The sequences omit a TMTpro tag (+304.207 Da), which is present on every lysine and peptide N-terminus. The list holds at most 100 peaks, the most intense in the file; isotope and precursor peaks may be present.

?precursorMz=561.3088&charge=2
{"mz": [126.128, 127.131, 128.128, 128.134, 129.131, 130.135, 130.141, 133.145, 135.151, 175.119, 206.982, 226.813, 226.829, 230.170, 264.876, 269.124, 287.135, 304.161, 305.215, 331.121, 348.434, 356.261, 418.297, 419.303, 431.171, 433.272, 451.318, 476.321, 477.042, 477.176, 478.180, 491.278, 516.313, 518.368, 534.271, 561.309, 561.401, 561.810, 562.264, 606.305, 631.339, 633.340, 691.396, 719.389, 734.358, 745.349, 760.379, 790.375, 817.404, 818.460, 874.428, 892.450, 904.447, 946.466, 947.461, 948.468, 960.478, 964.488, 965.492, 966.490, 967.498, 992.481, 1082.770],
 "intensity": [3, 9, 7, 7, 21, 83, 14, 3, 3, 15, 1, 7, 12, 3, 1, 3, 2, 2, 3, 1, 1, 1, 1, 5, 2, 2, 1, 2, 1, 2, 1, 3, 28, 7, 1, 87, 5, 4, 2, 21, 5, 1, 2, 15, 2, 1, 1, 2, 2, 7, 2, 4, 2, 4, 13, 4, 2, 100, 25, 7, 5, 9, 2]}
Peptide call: GQ[Deamidated]DLVER - 0.99
Modifications: deamidation on Q2; Theoretical neutral mass: 1120.6049 Da; Error: -1.6 ppm; Observed mass: 1120.603 Da; Residues whose order the peaks leave open: none
Fragment annotation: 561.309 parent++ | 130.135 reporter | 516.313 y4 | 606.305 b3 | 129.131 reporter | 719.389 b4 | 175.119 y1 | 130.141 reporter | 127.131 reporter | 818.460 b5 | 128.128 reporter | 128.134 reporter | 631.339 y5 | 561.810 parent++ isotope | 133.145 reporter | 491.278 b2 | 135.151 reporter | 126.128 reporter | 305.215 whole tag | 304.161 y2 | 287.135 y2-NH3 | 691.396 a4 | 760.379 y6

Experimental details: The protease here was trypsin. Measurements were performed with Orbitrap Fusion Lumos as the instrument.